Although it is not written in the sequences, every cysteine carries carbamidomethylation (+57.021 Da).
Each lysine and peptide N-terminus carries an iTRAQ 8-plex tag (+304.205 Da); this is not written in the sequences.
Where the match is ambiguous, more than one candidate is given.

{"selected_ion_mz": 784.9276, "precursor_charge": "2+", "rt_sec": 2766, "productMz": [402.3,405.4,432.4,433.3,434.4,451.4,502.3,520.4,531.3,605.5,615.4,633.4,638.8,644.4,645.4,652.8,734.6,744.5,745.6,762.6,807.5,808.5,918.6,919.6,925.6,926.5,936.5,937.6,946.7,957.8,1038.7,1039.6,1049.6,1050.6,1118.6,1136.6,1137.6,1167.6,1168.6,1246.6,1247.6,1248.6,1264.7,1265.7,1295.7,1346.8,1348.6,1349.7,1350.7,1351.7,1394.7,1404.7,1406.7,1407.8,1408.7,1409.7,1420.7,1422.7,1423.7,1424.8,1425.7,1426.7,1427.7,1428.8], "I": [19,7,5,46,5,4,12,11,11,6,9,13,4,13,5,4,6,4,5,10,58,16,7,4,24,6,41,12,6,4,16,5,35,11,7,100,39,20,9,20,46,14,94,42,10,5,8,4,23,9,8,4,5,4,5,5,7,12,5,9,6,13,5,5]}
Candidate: QSLEYLEQVR 99%
PTMs: only the fixed ones
Monoisotopic mass: 1567.8513 Da
Share of listed intensity explained: 61%
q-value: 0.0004
Precursor neutral mass: 1567.841 Da
Fragment annotation:
- y3, 402.3
- y4, 531.3
- y5, 644.4
- y6, 807.5
- y7, 936.5
- y8, 1049.6
- y9, 1136.6
- b1, 433.3
- b2, 520.4
- b3, 633.4
- b4, 762.6
- b5, 925.6
- b6, 1038.7
- b7, 1167.6
- b8, 1295.7
- b9, 1394.7
- y7-H2O, 918.6
- y9-H2O, 1118.6
- b2-H2O, 502.3
- b3-H2O, 615.4
- b4-H2O, 744.5
- b4-NH3, 745.6
- a1, 405.4
- a3, 605.5
- a4, 734.6
- b1 M+1, 434.4
- y5 M+1, 645.4
- y6 M+1, 808.5
- b5 M+1, 926.5
- y7 M+1, 937.6
- b6 M+1, 1039.6
- y8 M+1, 1050.6
- y9 M+1, 1137.6
- b7 M+1, 1168.6

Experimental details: The sample was obtained from Rattus rattus. Sample details: material: INS-1E insulinoma cells; strain: INS-1E. Digestion protease: trypsin. Mass spectrometer: LTQ Orbitrap Velos. Fragmentation method: CID. Expect fragment mass errors of up to 0.5 m/z.